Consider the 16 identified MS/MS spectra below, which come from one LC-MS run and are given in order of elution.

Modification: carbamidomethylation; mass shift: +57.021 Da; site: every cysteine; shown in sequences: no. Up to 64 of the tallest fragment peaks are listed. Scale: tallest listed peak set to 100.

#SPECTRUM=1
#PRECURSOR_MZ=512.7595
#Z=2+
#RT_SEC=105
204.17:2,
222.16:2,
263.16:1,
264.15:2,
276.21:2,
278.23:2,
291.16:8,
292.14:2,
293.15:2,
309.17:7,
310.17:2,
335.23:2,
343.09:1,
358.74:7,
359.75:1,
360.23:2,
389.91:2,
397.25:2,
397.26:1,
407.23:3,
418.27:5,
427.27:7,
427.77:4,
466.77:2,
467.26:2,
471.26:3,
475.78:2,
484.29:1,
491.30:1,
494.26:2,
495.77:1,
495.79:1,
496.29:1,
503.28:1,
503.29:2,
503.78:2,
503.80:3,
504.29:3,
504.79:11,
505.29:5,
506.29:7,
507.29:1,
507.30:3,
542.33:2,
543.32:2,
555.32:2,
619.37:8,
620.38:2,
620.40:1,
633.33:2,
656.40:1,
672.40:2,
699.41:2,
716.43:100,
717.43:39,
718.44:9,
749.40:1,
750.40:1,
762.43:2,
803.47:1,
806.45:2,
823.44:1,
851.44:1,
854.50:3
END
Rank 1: GNHPIETTR
How sure: 99%
Elemental formula: C42H69N15O15 | Theoretical neutral mass: 1023.5098 Da | Cleavages seen: 5 of 8 | Taxon: Saccharomyces cerevisiae | Precursor neutral mass: 1023.504 Da | Stretches of unproven order: G1-N2, E6-T7, T8-R9
Annotation: 276.21 is y2, 291.16 is b3-18, 309.17 is b3, 358.74 is y6(2+), 360.23 is y3-17, 427.27 is y7(2+), 503.80 is parent-18(2+), 506.29 is y4, 507.29 is y4 isotope, 619.37 is y5, 620.38 is y5 isotope, 716.43 is y6, 717.43 is y6 isotope

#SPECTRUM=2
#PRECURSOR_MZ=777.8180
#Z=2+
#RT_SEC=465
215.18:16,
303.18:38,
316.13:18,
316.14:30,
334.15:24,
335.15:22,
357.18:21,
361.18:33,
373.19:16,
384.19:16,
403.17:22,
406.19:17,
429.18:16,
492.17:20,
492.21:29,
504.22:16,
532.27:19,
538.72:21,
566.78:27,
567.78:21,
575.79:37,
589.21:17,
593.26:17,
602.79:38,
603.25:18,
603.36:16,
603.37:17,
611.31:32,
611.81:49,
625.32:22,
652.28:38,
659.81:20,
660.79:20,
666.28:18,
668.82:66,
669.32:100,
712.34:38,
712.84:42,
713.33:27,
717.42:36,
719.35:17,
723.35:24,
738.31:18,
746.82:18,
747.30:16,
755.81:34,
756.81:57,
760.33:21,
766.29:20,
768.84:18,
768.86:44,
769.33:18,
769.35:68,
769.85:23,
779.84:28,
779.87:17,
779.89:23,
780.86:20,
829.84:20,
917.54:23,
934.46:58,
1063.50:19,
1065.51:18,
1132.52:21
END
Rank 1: MSDASEGCNHFTAK
How sure: 99%
Elemental formula: C62H95N19O24S2 | Theoretical neutral mass: 1553.6239 Da | Cleavages seen: 8 of 13 | Taxon: Saccharomyces cerevisiae | Precursor neutral mass: 1553.621 Da | Stretches of unproven order: G7-C8, H10-K14
Annotation: 316.14 is b3-18, 334.15 is b3, 492.21 is b5, 532.27 is y9(2+), 575.79 is y10(2+), 593.26 is a6, 603.37 is y5, 611.31 is y11(2+), 668.82 is y12(2+), 712.34 is y13(2+), 717.42 is y6, 768.86 is parent-18(2+), 934.46 is y8, 1063.50 is y9, 1132.52 is y10-18

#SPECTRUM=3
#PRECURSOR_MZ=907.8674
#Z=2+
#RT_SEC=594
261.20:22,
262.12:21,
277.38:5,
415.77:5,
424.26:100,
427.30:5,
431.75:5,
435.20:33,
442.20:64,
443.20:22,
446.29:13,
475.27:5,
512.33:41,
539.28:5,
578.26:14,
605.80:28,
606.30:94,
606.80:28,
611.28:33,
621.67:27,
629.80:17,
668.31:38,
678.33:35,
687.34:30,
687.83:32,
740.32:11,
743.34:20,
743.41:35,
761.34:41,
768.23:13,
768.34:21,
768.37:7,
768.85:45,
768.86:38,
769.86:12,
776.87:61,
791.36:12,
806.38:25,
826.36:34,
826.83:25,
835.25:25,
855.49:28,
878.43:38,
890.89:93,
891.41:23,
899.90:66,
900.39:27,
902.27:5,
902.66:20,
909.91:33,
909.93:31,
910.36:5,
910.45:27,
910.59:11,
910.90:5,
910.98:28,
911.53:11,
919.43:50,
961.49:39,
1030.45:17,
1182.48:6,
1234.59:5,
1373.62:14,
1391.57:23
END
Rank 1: YDYYYQNHEDYNK
How sure: 99%
Elemental formula: C83H103N19O28 | Theoretical neutral mass: 1813.7220 Da | Cleavages seen: 10 of 12 | Taxon: Saccharomyces cerevisiae | Precursor neutral mass: 1813.720 Da | Stretches of unproven order: N7-H8, N12-K13
Annotation: 261.20 is y2, 424.26 is y3, 442.20 is b3, 443.20 is b3 isotope, 539.28 is y4, 605.80 is y9(2+), 668.31 is y5, 687.34 is y10(2+), 740.32 is a5, 768.34 is b5, 768.85 is y11(2+), 826.36 is y12(2+), 878.43 is b6-18, 902.27 is y7-17, 919.43 is y7, 1030.45 is y8-17, 1373.62 is y10, 1391.57 is b10

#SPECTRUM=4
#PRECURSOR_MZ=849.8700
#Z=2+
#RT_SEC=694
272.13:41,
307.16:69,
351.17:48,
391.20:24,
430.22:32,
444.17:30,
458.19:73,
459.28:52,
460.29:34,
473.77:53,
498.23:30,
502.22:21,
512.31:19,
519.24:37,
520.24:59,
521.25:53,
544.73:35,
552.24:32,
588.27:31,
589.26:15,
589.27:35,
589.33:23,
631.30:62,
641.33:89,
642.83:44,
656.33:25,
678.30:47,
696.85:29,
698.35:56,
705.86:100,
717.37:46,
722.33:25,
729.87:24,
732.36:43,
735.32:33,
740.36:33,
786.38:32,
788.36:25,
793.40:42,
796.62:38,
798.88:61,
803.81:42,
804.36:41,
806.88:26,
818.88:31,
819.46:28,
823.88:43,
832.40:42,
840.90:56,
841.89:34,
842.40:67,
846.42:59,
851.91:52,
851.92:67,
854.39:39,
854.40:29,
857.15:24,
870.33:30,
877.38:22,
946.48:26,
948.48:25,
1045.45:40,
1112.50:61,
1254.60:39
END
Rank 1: DSSQTSFTQEEFHR
How sure: 99%
Elemental formula: C71H103N21O28 | Theoretical neutral mass: 1697.7281 Da | Cleavages seen: 6 of 13 | Taxon: Saccharomyces cerevisiae | Precursor neutral mass: 1697.725 Da | Stretches of unproven order: D1-Q4, S6-F7, E11-R14
Annotation: 272.13 is b3-18, 473.77 is y7(2+), 502.22 is b5-17, 519.24 is b5, 588.27 is y4, 641.33 is y10(2+), 717.37 is y5, 840.90 is parent-18(2+), 854.39 is b8, 946.48 is y7

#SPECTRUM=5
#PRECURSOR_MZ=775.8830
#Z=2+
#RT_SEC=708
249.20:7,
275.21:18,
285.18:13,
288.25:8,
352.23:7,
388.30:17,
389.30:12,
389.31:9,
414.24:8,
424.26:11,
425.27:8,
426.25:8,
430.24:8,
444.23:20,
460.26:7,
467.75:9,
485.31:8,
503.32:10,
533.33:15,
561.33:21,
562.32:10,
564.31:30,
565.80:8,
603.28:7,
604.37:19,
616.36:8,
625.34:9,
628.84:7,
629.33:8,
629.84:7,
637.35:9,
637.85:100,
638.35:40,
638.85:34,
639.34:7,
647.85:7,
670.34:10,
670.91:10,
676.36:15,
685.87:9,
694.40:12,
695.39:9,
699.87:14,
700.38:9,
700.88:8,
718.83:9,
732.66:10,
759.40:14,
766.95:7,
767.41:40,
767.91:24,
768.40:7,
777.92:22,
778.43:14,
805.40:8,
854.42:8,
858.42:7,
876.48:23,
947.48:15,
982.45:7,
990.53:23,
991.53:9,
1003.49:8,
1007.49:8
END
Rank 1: YLFHNSNATDLQK
How sure: 99%
Elemental formula: C69H103N19O22 | Theoretical neutral mass: 1549.7525 Da | Cleavages seen: 7 of 12 | Taxon: Saccharomyces cerevisiae | Precursor neutral mass: 1549.751 Da | Stretches of unproven order: Y1-L2, N5-A8, Q12-K13
Annotation: 249.20 is a2, 275.21 is y2, 388.30 is y3, 424.26 is b3, 485.31 is y4-18, 503.32 is y4, 533.33 is a4, 561.33 is b4, 562.32 is b4 isotope, 564.31 is y10(2+), 604.37 is y5, 628.84 is y11-18(2+), 637.85 is y11(2+), 766.95 is parent-18(2+), 876.48 is y8 or b7, 947.48 is b8, 990.53 is y9, 991.53 is y9 isotope

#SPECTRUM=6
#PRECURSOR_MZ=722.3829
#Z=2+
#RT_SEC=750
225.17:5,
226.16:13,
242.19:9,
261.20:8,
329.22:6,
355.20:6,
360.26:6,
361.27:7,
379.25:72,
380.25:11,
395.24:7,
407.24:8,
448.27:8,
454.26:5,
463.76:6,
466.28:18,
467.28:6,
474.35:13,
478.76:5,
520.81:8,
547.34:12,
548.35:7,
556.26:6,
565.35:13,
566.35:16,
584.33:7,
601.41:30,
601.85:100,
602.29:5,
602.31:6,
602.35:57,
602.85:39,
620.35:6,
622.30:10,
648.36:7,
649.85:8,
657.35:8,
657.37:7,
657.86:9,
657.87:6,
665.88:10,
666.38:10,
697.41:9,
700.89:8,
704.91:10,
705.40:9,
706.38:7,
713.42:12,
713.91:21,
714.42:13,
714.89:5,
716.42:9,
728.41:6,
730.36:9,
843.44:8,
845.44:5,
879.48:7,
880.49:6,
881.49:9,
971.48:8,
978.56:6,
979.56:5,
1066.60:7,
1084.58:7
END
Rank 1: IQHSVYDQLVNK
How sure: 99%
Elemental formula: C64H102N18O20 | Theoretical neutral mass: 1442.7518 Da | Cleavages seen: 10 of 11 | Taxon: Saccharomyces cerevisiae | Precursor neutral mass: 1442.751 Da | Stretches of unproven order: N11-K12
Annotation: 225.17 is b2-17, 242.19 is b2, 261.20 is y2, 360.26 is y3, 361.27 is b3-18, 379.25 is b3, 380.25 is b3 isotope, 448.27 is b4-18, 466.28 is b4, 467.28 is b4 isotope, 547.34 is b5-18, 565.35 is b5, 584.33 is y5-17, 601.41 is y5, 601.85 is y10(2+), 665.88 is y11(2+), 713.42 is parent-18(2+), 716.42 is y6, 728.41 is b6, 843.44 is b7, 879.48 is y7, 971.48 is b8, 978.56 is y8, 1066.60 is b9-18, 1084.58 is b9

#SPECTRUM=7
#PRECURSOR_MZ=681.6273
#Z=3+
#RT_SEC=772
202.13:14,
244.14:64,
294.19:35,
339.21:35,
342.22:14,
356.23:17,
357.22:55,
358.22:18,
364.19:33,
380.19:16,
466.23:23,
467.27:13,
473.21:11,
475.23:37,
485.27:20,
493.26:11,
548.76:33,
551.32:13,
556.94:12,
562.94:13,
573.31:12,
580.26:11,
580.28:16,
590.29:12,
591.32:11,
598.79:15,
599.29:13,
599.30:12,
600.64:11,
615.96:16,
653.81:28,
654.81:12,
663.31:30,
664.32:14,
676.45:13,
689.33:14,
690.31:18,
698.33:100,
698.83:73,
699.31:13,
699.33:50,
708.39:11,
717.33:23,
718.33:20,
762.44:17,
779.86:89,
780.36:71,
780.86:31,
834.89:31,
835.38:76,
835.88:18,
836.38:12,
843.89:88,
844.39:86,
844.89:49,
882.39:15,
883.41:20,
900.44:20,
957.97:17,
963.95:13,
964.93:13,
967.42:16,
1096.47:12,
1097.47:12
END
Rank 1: ENIQYAEVESYHNMCR
How sure: 99%
Elemental formula: C85H127N25O30S2 | Theoretical neutral mass: 2041.8622 Da | Cleavages seen: 9 of 15 | Taxon: Saccharomyces cerevisiae | Precursor neutral mass: 2041.860 Da | Stretches of unproven order: E1-N2, A6-V8, S10-Y11, M14-R16
Annotation: 244.14 is b2, 339.21 is b3-18, 357.22 is b3, 358.22 is b3 isotope, 466.23 is y3, 485.27 is b4, 548.76 is y8(2+), 573.31 is b10-18(2+), 580.28 is y4, 698.33 is y11(2+), 717.33 is y5, 779.86 is y12(2+), 843.89 is y13(2+), 900.44 is y14(2+), 967.42 is y7, 1096.47 is y8

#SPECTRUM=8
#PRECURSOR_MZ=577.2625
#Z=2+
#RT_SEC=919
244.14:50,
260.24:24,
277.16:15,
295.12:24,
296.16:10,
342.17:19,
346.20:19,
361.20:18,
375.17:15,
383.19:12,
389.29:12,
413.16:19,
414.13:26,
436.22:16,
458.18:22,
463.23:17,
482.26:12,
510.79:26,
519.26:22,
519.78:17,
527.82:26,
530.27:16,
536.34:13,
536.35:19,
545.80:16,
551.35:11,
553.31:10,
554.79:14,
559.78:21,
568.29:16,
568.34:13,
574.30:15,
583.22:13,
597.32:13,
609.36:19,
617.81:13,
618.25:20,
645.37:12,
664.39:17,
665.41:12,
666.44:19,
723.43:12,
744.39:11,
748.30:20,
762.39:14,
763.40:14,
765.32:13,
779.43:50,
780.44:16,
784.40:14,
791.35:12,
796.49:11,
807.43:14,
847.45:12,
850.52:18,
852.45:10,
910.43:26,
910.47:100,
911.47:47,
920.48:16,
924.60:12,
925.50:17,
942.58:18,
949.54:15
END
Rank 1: DQMDQFELK
How sure: 99%
Elemental formula: C49H76N12O18S | Theoretical neutral mass: 1152.5121 Da | Cleavages seen: 7 of 8 | Taxon: Saccharomyces cerevisiae | Precursor neutral mass: 1152.510 Da | Stretches of unproven order: L8-K9
Annotation: 244.14 is b2, 260.24 is y2, 375.17 is b3, 389.29 is y3, 519.78 is y8(2+), 536.35 is y4, 568.29 is parent-18(2+), 618.25 is b5, 664.39 is y5, 748.30 is b6-17, 762.39 is y6-17, 765.32 is b6, 779.43 is y6, 780.44 is y6 isotope, 910.47 is y7, 911.47 is y7 isotope

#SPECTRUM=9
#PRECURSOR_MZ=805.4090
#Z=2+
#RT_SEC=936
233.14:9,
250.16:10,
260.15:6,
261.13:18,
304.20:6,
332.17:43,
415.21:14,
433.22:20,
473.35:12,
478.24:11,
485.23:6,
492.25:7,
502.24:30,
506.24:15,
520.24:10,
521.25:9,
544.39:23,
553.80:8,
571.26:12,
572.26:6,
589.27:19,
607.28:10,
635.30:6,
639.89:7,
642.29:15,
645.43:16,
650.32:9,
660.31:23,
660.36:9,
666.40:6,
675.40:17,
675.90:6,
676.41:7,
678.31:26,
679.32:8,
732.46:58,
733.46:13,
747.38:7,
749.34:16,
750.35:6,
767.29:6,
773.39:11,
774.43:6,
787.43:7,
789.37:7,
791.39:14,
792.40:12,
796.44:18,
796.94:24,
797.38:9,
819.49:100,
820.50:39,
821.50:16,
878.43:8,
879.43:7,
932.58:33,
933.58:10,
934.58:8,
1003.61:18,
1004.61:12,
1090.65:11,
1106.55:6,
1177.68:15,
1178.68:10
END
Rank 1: MEATSSALSSTANLVK
How sure: 99%
Elemental formula: C66H116N18O26S | Theoretical neutral mass: 1608.8029 Da | Cleavages seen: 11 of 15 | Taxon: Saccharomyces cerevisiae | Precursor neutral mass: 1608.803 Da | Stretches of unproven order: M1-E2, N13-K16
Annotation: 233.14 is a2, 261.13 is b2, 304.20 is a3, 332.17 is b3, 415.21 is b4-18, 433.22 is b4, 473.35 is y4, 492.25 is a5, 502.24 is b5-18 or y10(2+), 520.24 is b5, 544.39 is y5, 589.27 is b6-18, 607.28 is b6, 639.89 is y13(2+), 645.43 is y6, 650.32 is a7, 660.31 is b7-18, 666.40 is y14-18(2+), 675.40 is y14(2+), 678.31 is b7, 679.32 is b7 isotope, 732.46 is y7, 733.46 is y7 isotope, 773.39 is b8-18, 774.43 is b8-18 isotope, 791.39 is b8, 796.44 is parent-18(2+), 819.49 is y8, 820.50 is y8 isotope, 878.43 is b9, 932.58 is y9, 933.58 is y9 isotope, 1003.61 is y10, 1004.61 is y10 isotope, 1090.65 is y11, 1177.68 is y12, 1178.68 is y12 isotope

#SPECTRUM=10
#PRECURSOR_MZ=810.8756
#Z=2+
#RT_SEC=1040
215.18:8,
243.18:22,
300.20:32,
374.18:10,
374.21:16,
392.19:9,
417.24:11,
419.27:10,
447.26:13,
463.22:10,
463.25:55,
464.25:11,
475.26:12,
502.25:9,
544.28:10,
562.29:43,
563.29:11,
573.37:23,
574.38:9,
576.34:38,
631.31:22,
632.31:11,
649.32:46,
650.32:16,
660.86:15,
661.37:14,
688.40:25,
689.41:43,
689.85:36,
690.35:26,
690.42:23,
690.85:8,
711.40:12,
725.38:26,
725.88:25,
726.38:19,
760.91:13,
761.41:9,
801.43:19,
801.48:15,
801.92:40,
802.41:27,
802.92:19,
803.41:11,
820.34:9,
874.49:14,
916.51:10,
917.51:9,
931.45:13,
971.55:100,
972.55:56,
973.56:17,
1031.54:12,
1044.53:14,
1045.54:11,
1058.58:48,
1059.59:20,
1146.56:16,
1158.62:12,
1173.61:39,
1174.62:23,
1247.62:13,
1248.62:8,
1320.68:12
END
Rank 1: LEMTDDDLDGELVR
How sure: 99%
Elemental formula: C66H109N17O28S | Theoretical neutral mass: 1619.7349 Da | Cleavages seen: 8 of 13 | Taxon: Saccharomyces cerevisiae | Precursor neutral mass: 1619.737 Da | Stretches of unproven order: L1-E2, G10-R14
Annotation: 215.18 is a2, 243.18 is b2, 374.21 is b3, 447.26 is a4, 475.26 is b4, 562.29 is a5, 573.37 is y5, 574.38 is y5 isotope, 688.40 is y6, 689.85 is y12(2+), 801.43 is y7, 801.92 is parent-18(2+), 820.34 is b7, 916.51 is y8, 1031.54 is y9, 1146.56 is y10, 1247.62 is y11, 1248.62 is y11 isotope

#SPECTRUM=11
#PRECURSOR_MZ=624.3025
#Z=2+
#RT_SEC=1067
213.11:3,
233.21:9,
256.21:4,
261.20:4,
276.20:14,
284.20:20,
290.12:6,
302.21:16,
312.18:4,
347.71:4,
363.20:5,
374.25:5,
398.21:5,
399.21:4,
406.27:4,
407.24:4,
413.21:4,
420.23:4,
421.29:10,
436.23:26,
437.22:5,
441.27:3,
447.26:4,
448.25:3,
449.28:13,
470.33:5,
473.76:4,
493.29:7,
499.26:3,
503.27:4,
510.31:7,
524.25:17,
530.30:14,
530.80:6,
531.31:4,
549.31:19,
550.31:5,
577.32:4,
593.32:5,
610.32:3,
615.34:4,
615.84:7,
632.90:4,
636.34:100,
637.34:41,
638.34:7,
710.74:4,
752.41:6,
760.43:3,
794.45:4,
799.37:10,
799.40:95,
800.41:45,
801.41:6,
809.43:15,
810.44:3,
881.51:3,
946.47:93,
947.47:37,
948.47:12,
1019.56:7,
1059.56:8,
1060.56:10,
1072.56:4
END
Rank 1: TSIFYSLCEK
How sure: 99%
Elemental formula: C56H86N12O18S | Theoretical neutral mass: 1246.5904 Da | Cleavages seen: 7 of 9 | Taxon: Saccharomyces cerevisiae | Precursor neutral mass: 1246.590 Da | Stretches of unproven order: T1-S2, E9-K10
Annotation: 276.20 is y2, 284.20 is b3-18, 302.21 is b3, 421.29 is a4, 436.23 is y3, 437.22 is y3 isotope, 449.28 is b4, 473.76 is y7(2+), 530.30 is y8(2+), 549.31 is y4, 550.31 is y4 isotope, 615.34 is parent-18(2+), 636.34 is y5, 637.34 is y5 isotope, 794.45 is b7-18, 799.40 is y6, 800.41 is y6 isotope, 946.47 is y7, 947.47 is y7 isotope, 1059.56 is y8

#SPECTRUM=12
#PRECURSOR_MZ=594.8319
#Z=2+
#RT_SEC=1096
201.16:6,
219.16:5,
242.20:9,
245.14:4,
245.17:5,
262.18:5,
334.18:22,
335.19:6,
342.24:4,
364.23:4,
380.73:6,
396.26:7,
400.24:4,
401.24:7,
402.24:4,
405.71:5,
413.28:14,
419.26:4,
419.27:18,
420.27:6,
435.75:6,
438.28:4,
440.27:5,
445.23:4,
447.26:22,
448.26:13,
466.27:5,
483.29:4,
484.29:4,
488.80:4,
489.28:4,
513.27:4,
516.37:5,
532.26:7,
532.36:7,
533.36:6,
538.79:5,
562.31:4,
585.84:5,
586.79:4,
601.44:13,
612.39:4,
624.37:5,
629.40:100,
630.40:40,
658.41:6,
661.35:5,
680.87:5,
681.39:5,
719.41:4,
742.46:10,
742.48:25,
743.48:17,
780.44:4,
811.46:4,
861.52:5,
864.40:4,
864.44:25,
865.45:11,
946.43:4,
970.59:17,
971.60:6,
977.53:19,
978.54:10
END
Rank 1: FADILPGQLSK
How sure: 98%
Elemental formula: C55H89N13O16 | Theoretical neutral mass: 1187.6550 Da | Cleavages seen: 4 of 10 | Taxon: Saccharomyces cerevisiae | Precursor neutral mass: 1187.649 Da | Stretches of unproven order: F1-A2, P6-K11
Annotation: 201.16 is b2-18, 219.16 is b2, 334.18 is b3, 419.27 is a4, 447.26 is b4, 612.39 is y6-17, 629.40 is y6, 630.40 is y6 isotope, 742.48 is y7, 970.59 is y9, 971.60 is y9 isotope

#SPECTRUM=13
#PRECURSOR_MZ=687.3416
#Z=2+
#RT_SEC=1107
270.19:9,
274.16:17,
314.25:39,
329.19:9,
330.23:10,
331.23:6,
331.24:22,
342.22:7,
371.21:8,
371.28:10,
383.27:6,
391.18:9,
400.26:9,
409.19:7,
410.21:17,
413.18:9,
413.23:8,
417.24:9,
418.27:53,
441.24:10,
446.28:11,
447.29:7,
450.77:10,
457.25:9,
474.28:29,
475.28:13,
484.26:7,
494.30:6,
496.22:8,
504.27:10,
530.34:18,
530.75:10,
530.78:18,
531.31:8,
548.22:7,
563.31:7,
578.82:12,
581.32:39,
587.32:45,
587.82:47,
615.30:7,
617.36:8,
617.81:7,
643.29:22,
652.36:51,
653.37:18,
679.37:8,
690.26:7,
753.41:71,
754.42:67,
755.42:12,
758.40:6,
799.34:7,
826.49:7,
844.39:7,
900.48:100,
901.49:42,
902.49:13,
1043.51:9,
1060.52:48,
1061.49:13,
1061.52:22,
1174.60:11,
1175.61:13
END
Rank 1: SILCFTAYSSPK
How sure: 99%
Elemental formula: C62H96N14O19S | Theoretical neutral mass: 1372.6697 Da | Cleavages seen: 8 of 11 | Taxon: Saccharomyces cerevisiae | Precursor neutral mass: 1372.669 Da | Stretches of unproven order: S1-I2, S10-K12
Annotation: 314.25 is b3, 331.24 is y3, 400.26 is y4-18, 418.27 is y4, 446.28 is a4, 450.77 is y8(2+), 457.25 is b4-17, 474.28 is b4, 530.78 is y9(2+), 563.31 is y5-18, 581.32 is y5, 587.32 is y10(2+), 652.36 is y6, 653.37 is y6 isotope, 753.41 is y7, 900.48 is y8, 901.49 is y8 isotope, 1043.51 is b9, 1060.52 is y9, 1061.49 is y9 isotope

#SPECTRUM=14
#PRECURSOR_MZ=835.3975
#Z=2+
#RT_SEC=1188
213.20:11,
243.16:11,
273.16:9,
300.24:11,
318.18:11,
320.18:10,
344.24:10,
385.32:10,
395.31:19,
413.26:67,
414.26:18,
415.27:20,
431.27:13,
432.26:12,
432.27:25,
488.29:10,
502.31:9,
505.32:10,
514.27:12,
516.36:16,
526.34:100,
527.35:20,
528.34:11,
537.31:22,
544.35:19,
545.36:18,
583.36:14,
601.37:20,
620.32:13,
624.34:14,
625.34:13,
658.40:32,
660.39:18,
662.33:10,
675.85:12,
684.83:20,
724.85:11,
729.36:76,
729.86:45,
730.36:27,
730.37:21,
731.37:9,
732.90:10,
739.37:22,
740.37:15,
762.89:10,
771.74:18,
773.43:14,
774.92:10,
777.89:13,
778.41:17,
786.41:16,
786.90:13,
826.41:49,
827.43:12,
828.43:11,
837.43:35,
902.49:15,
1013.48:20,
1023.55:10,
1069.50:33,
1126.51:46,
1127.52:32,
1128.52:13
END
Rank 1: VIMSIGGWSDSENFK
How sure: 99%
Elemental formula: C74H112N18O24S | Theoretical neutral mass: 1668.7818 Da | Cleavages seen: 9 of 14 | Taxon: Saccharomyces cerevisiae | Precursor neutral mass: 1668.780 Da | Stretches of unproven order: V1-I2, W8-S9, E12-K15
Annotation: 213.20 is b2, 344.24 is b3, 413.26 is b4-18, 414.26 is b4-18 isotope, 431.27 is b4, 516.36 is a5, 526.34 is b5-18, 527.35 is b5-18 isotope, 537.31 is y4, 544.35 is b5, 583.36 is b6-18, 601.37 is b6, 620.32 is y11(2+), 624.34 is y5, 658.40 is b7, 729.36 is y13(2+), 739.37 is y6, 1069.50 is y9, 1126.51 is y10, 1127.52 is y10 isotope

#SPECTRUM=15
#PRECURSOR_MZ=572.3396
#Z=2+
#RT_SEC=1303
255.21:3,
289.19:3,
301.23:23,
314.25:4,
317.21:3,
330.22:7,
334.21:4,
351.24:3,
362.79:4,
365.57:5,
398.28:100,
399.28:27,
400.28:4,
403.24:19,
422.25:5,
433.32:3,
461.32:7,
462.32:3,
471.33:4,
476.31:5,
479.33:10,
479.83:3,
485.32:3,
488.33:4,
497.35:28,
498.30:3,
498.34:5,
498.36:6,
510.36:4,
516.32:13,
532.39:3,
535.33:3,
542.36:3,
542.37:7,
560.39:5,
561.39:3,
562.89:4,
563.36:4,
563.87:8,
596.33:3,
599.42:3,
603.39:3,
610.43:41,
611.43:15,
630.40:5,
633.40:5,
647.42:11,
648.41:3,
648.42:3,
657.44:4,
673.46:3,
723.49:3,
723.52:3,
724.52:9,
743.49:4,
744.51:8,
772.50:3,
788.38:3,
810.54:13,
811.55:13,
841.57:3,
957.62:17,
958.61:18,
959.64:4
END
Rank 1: SVFSLIVPPGK
How sure: 99%
Elemental formula: C55H90N12O14 | Theoretical neutral mass: 1142.6699 Da | Cleavages seen: 7 of 10 | Taxon: Saccharomyces cerevisiae | Precursor neutral mass: 1142.665 Da | Stretches of unproven order: S1-V2, P9-K11
Annotation: 301.23 is y3, 334.21 is b3, 398.28 is y4, 399.28 is y4 isotope, 403.24 is b4-18, 479.33 is y9(2+) or y5-18, 497.35 is y5, 498.30 is y5 isotope, 516.32 is b5-18, 610.43 is y6, 611.43 is y6 isotope, 647.42 is b6, 648.41 is b6 isotope, 723.52 is y7, 810.54 is y8, 957.62 is y9

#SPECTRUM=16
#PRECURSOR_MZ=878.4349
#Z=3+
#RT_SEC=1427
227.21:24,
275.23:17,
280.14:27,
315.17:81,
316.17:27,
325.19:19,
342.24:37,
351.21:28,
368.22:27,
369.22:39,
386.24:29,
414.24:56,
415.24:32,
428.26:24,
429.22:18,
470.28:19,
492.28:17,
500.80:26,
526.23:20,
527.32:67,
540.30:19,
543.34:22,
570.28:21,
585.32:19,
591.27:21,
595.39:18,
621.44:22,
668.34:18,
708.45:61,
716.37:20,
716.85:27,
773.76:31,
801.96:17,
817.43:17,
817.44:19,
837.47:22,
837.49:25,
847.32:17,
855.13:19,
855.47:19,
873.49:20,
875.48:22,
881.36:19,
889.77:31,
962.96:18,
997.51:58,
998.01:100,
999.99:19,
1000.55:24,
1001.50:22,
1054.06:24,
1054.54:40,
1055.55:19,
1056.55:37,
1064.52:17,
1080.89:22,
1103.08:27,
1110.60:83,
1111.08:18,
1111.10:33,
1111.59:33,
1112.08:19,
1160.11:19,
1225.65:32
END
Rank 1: ANEVLLDENMVEYIYESPIHVR
How sure: 90%
Elemental formula: C117H181N29O38S | Theoretical neutral mass: 2632.2843 Da | Cleavages seen: 10 of 21 | Taxon: Saccharomyces cerevisiae | Precursor neutral mass: 2632.283 Da | Stretches of unproven order: N2-E3, D7-E8, N9-I14, P18-R22
Annotation: 315.17 is b3, 386.24 is a4, 414.24 is b4, 500.80 is y8(2+), 527.32 is b5, 621.44 is y5, 708.45 is y6, 773.76 is y19(3+), 817.44 is b14(2+), 837.49 is y7, 855.13 is y21(3+), 875.48 is y14(2+), 997.51 is y16(2+), 1000.55 is y8, 1054.06 is y17(2+), 1103.08 is b19-18(2+), 1110.60 is y18(2+), 1160.11 is y19(2+)

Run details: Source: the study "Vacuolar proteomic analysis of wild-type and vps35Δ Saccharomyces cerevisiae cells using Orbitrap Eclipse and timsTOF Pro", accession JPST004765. Origin (species): Saccharomyces cerevisiae. Vacuoles isolated from stationary-phase yeast cells; label-free LC-MS/MS acquired on Orbitrap Eclipse and timsTOF Pro for cross-validation. Cleavage enzyme: trypsin. The fragment scans are low resolution (about ±0.5 m/z).